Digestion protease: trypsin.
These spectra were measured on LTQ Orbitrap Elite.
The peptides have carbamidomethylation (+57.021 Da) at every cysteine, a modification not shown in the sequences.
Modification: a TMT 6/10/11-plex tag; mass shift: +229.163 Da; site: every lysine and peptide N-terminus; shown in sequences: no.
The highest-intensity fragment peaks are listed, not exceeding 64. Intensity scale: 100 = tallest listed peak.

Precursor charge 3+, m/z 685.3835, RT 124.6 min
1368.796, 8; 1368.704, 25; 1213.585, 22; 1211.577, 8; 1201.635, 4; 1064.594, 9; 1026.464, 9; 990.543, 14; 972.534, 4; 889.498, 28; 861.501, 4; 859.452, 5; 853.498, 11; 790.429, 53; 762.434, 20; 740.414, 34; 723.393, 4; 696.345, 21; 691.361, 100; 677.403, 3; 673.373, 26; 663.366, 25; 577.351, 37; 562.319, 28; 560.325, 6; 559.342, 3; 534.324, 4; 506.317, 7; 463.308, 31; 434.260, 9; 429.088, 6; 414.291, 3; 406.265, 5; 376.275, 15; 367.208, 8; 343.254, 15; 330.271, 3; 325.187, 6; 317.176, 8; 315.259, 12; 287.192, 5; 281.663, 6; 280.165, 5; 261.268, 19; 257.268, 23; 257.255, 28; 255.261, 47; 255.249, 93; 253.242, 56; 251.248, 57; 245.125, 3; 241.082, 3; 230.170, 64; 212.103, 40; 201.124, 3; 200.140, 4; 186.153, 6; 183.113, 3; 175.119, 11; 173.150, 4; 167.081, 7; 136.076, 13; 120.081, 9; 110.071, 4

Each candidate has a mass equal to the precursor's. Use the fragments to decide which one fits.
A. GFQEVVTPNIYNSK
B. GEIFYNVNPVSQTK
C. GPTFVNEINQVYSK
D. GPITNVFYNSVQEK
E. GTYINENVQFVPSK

A: GFQEVVTPNIYNSK. Ion matches (b and y): 14 for A, 2 for B, 5 for C, 2 for D and 3 for E.

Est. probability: 99%
Annotation:
b4: 691.361
intact tag: 230.170
b5: 790.429
y3: 577.351
y4: 740.414
y2: 463.308
b3: 562.319
b6: 889.498
a4: 663.366
a5: 762.434
y1: 376.275
b7: 990.543
immonium Y: 136.076
y5: 853.498
immonium F: 120.081
b2: 434.260
y7: 1064.594
y3-NH3: 560.325
int PNI: 325.187
b1: 287.192
a2: 406.265
b7-H2O: 972.534
y4-NH3: 723.393
b9: 1201.635
a3: 534.324
a6: 861.501
y3-H2O: 559.342
Probable co-eluting peptide: LASGDWFTSR/2 at m/z 684.86, with y1 175.119, b2 414.291, b5 673.373, y5 696.345, b6 859.452, y9 1026.464